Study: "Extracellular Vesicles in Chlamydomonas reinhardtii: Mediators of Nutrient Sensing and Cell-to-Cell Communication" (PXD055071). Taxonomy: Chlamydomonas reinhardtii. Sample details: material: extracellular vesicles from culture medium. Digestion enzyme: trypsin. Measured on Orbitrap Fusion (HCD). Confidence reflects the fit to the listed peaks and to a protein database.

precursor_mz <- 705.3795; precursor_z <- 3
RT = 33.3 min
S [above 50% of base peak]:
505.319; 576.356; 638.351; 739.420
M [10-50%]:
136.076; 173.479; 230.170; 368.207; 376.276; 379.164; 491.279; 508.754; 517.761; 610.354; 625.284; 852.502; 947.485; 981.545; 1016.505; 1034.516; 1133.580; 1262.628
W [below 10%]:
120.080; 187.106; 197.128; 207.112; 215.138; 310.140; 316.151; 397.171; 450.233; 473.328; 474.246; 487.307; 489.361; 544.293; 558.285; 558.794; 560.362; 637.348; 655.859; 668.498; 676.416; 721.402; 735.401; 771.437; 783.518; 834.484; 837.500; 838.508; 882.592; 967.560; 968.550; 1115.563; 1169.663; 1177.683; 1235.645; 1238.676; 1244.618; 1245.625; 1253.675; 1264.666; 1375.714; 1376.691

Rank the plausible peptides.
{"[TMT6plex]-FNFPPDSVELYAEK[TMT6plex]": "99%"}

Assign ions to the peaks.
638.35 = b3; 576.36 = y3; 739.42 = y4; 505.32 = y2; 376.28 = y1; 1016.51 = b7-H2O; 1262.63 = b9; 1034.52 = b7; 947.49 = b6; 852.50 = y5; 136.08 = Imm-Y; 491.28 = b2; 230.17 = intact tag; 625.28 = internal-PPDSVE; 981.55 = y6; 1133.58 = b8; 610.35 = a3; 735.40 = b4; 120.08 = Imm-F; 310.14 = internal-PPD; 397.17 = internal-PPDS; 1375.71 = b10; 1115.56 = b8-H2O; 487.31 = y2-H2O; 721.40 = y4-H2O; 187.11 = internal-SV; 1245.63 = b9-H2O isotope; 1264.67 = y9-H2O; 1244.62 = b9-H2O; 316.15 = internal-SVE